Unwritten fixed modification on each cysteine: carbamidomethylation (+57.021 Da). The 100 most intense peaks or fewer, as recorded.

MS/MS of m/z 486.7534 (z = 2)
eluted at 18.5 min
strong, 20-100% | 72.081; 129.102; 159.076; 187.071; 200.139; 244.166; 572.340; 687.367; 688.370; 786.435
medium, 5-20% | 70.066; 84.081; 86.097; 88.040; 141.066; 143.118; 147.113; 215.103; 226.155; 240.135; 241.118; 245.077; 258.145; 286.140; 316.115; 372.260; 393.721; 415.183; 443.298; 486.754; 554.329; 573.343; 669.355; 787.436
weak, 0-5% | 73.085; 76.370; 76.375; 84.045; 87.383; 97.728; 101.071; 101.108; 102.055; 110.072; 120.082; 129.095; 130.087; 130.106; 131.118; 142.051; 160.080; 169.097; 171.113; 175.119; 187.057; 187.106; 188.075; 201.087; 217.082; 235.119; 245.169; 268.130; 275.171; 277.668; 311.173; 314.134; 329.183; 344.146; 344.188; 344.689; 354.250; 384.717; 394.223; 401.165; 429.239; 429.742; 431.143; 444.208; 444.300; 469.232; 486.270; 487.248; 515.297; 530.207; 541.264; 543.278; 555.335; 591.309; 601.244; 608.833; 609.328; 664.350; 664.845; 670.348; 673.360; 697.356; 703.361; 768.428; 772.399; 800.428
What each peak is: y1 +K = 147.113 | y2 +P = 244.166 | y3 +K = 372.260 | y4 +A = 443.298 | y5 +E = 572.340 | y6 +D = 687.367 | y6²⁺ = 344.188 | y7 +V = 786.435 | y7²⁺ = 393.721 | y8²⁺ +A = 429.239 | b2 +DA = 187.071 | b3 +V = 286.140 | b4 +D = 401.165 | b5 +E = 530.207 | b6 +A = 601.244 | y1-H2O = 129.102 | y1-NH3 = 130.087 | y2-H2O = 226.155 | y3-H2O = 354.250 | y5-H2O = 554.329 | y5-H2O²⁺ = 277.668 | y6-H2O = 669.355 | y7-H2O = 768.428 | y7-H2O²⁺ = 384.717 | b3-H2O = 268.130 | a1 = 88.040 | a2 = 159.076 | a3 = 258.145 | p²⁺ = 486.754 | internal AV-CO = 143.118 | internal AV = 171.113 | internal VD-CO = 187.106 | internal AK = 200.139 | internal EA = 201.087 | internal VD = 215.103 | internal DE-CO = 217.082 | internal DE = 245.077 | internal EAK-H2O = 311.173 | internal DEA = 316.115 | internal EAK = 329.183 | internal VDE = 344.146 | internal AVDE = 415.183 | internal DEAK = 444.208 | imm(P) = 70.066 | imm(V) = 72.081 | imm(E-H2O) = 84.045 | imm(K-NH3) = 84.081 | imm(K) = 101.108 | imm(E) = 102.055 | imm(V) iso1 = 73.085 | y1-H2O iso1 = 130.106 | a2 iso1 = 160.080 | b2 iso1 = 188.075 | y2 iso1 = 245.169 | y6²⁺ iso1 = 344.689 | y7²⁺ iso1 = 394.223 | y8²⁺ iso1 = 429.742 | y4 iso1 = 444.300 | y5-H2O iso1 = 555.335 | y5 iso1 = 573.343 | y6 iso1 = 688.370 | y7 iso1 = 787.436
Shortlist:
1. DAVDEAKPK: almost certain
Modified residues: none
Monoisotopic mass: 971.4924 Da
Bonds covered: 8 of 8
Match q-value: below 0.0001
From protein: Neuromodulin (Gap43, P06837)
Taxon: Mus musculus
Neutral mass: 971.492 Da
Residues whose order the peaks leave open: none

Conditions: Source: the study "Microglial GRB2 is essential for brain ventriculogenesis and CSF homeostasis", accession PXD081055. Source organism: Mus musculus. For digestion, trypsin was used. Fragment spectra were generated by HCD and measured on Q Exactive Plus.